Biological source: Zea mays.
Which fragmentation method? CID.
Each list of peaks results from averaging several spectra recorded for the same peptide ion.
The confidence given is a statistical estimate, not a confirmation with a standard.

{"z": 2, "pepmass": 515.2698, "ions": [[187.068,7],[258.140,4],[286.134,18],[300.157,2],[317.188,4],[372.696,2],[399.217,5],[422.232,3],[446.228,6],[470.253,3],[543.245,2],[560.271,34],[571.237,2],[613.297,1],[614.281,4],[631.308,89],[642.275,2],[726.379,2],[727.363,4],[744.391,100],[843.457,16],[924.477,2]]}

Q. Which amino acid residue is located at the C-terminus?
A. R, that is, arginine.

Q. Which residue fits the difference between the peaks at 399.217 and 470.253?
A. The residue mass of alanine (A) is 71.037, which matches the gap of 71.036.

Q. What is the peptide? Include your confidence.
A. {"DAVLANEAAR": 0.99}

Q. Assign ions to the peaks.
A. y3 at 317.188, y4 at 446.228, y5 at 560.271, y6 at 631.308, y7 at 744.391, y7^2 at 372.696, y8 at 843.457, y8^2 at 422.232, b2 at 187.068, b3 at 286.134, b4 at 399.217, b5 at 470.253, y5-NH3 at 543.245, y6-H2O at 613.297, y6-NH3 at 614.281, y7-H2O at 726.379, y7-NH3 at 727.363, a3 at 258.140

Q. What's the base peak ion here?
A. At m/z 744.391: y7, corresponding to the last 7 residues (LANEAAR), charge 1+.

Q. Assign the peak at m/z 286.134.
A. m/z 286.134 = b3; the first 3 residues (DAV), charge 1+.

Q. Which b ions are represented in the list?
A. b2, b3, b4 and b5.